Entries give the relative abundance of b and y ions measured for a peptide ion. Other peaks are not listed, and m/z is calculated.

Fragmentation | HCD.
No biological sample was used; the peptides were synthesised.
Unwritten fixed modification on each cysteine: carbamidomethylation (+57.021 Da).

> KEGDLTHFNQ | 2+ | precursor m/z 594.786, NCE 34
147.076	999	y1
258.145	83	b2
261.119	233	y2
391.196	233	b7^2
408.188	67	y3
430.193	83	b4
464.730	133	b8^2
521.751	266	b9^2
543.277	50	b5
545.247	216	y4
644.325	150	b6
646.294	50	y5
781.384	283	b7
928.452	133	b8
931.427	166	y8
1042.495	100	b9
1060.469	183	y9

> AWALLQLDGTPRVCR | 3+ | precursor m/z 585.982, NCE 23
258.124	320	b2
329.161	210	b3
423.224	60	y7^2
442.245	80	b4
480.738	40	y8^2
537.280	100	y9^2
555.329	40	b5
601.309	320	y10^2
657.851	470	y11^2
714.393	390	y12^2
749.912	999	y13^2

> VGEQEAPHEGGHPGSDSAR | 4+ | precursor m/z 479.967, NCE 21
157.097	73	b2
286.140	24	b3
345.164	244	y7^2
435.197	49	y13^3
458.876	97	y14^3
501.891	97	y15^3
535.247	24	y5
544.577	146	y16^3
581.584	122	b18^3
587.591	195	y17^3
606.598	999	y18^3
614.771	122	b12^2
652.292	97	y13^2
687.811	49	y14^2
689.321	24	y7
752.332	49	y15^2

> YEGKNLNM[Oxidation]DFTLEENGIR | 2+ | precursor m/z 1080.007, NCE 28
459.267	143	y4
478.230	143	b4
588.310	285	y5
592.273	143	b5
705.357	285	b6
717.353	285	y6
830.437	143	y7
905.444	143	y15^2
931.484	285	y8
933.954	999	y16^2
1078.553	428	y9
1081.462	143	b9
1193.580	285	y10
1454.658	285	y12

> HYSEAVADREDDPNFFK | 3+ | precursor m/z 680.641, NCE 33
147.113	450	y1
294.181	450	y2
301.130	999	b2
388.162	30	b3
441.250	190	y3
515.241	20	b9^2
517.204	100	b4
555.293	30	y4
579.762	20	b10^2
584.275	30	y9^2
588.241	130	b5
637.276	100	b11^2
652.345	809	y5
687.310	70	b6
694.789	809	b12^2
743.316	130	b13^2
762.360	70	y13^2
767.372	40	y6
800.337	639	b14^2
870.397	310	y15^2
873.374	40	b8
873.871	140	b15^2
951.929	190	y16^2

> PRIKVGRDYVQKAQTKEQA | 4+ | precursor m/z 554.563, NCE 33
218.114	72	y2
254.161	72	b2
347.156	24	y3
362.545	12	b9^3
388.201	24	y7^2
395.568	36	b10^3
404.269	36	b7^2
438.254	84	b11^3
452.248	36	y8^2
461.783	169	b8^2
480.953	72	b12^3
504.632	433	b13^3
541.281	24	y14^3
543.314	361	b9^2
547.318	96	b14^3
576.299	205	y5
581.000	205	b15^3
592.849	518	b10^2
623.699	193	b16^3
654.697	84	y17^3
656.878	999	b11^2
666.713	265	b17^3
704.357	169	y6
709.399	24	b18^3
720.925	433	b12^2
756.444	48	b13^2
775.394	180	y7
820.473	24	b14^2
903.489	60	y8